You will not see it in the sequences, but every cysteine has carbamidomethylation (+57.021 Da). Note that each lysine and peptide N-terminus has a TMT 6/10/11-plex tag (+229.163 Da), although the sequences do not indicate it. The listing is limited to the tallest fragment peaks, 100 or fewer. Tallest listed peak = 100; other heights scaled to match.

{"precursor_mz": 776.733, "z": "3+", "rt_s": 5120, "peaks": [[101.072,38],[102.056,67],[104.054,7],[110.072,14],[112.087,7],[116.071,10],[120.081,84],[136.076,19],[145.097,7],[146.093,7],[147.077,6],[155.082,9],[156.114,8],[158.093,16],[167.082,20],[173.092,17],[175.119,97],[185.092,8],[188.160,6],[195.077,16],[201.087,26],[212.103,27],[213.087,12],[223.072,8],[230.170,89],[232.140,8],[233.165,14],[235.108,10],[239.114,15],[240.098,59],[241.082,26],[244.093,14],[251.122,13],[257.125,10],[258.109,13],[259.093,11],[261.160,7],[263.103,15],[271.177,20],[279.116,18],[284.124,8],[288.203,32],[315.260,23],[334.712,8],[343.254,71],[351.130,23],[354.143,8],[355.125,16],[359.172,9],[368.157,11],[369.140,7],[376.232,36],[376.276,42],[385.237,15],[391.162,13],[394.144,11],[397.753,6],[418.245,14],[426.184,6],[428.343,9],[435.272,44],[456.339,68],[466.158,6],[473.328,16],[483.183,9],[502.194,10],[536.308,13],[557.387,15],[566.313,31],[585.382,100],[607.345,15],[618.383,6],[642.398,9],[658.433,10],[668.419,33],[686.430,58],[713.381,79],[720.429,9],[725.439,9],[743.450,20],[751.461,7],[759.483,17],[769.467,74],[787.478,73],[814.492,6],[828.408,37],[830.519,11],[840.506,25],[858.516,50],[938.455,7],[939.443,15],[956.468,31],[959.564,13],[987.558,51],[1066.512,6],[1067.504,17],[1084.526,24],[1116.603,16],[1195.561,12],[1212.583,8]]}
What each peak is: 175.119 = y(1) +R, 288.203 = y(2) +L, 435.272 = y(3) +F, 566.313 = y(4) +M, 713.381 = y(5) +F, 828.408 = y(6) +D, 956.468 = y(7) +Q, 1084.526 = y(8) +Q, 1212.583 = y(9) +Q, 343.254 = b(1) +L, 456.339 = b(2) +L, 585.382 = b(3) +E, 686.430 = b(4) +T, 787.478 = b(5) +T, 858.516 = b(6) +A, 987.558 = b(7) +E, 1116.603 = b(8) +E, 158.093 = y(1)-NH3, 271.177 = y(2)-NH3, 418.245 = y(3)-NH3, 938.455 = y(7)-H2O, 939.443 = y(7)-NH3, 1066.512 = y(8)-H2O, 1067.504 = y(8)-NH3, 1195.561 = y(9)-NH3, 668.419 = b(4)-H2O, 769.467 = b(5)-H2O, 840.506 = b(6)-H2O, 315.260 = a(1), 428.343 = a(2), 557.387 = a(3), 658.433 = a(4), 759.483 = a(5), 830.519 = a(6), 959.564 = a(7), 145.097 = internal-TA-CO, 155.082 = internal-TA-H2O, 173.092 = internal-TA, 201.087 = internal-AE, 233.165 = internal-FL-CO, 235.108 = internal-DF-CO, 240.098 = internal-EQ-H2O, 241.082 = internal-EE-H2O, 244.093 = internal-QD, 251.122 = internal-FM-CO, 257.125 = internal-QQ, 258.109 = internal-EQ, 259.093 = internal-EE, 261.160 = internal-FL, 263.103 = internal-DF, 279.116 = internal-FM, 391.162 = internal-QDF, 394.144 = internal-DFM, 426.184 = internal-FMF, 101.072 = imm. Q, 102.056 = imm. E, 104.054 = imm. M, 112.087 = imm. R-NH3, 120.081 = imm. F, 230.170 = tag ion
ID: LLETTAEEQQQDFMFLR (almost certain, 99%)
Molecular formula: C100[13C]4H163N24[15N]O33S
Theoretical neutral mass: 2327.1670 Da
Cleavages seen: 16 of 16
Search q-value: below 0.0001
Protein: tRNA methyltransferase 10 homolog C (Trmt10c, Q3UFY8)
Residues: 160-176
Precursor neutral mass: 2327.177 Da
Order not fixed by the main ion series: none

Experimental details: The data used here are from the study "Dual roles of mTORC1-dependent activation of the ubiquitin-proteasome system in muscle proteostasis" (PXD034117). Source organism: Mus musculus. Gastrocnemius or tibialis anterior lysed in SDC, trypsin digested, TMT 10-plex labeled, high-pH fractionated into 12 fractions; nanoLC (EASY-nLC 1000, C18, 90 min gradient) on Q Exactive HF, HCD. Conditions of this sample: material: skeletal muscle. Digestion protease: trypsin. Mass spectrometer used: Q Exactive HF.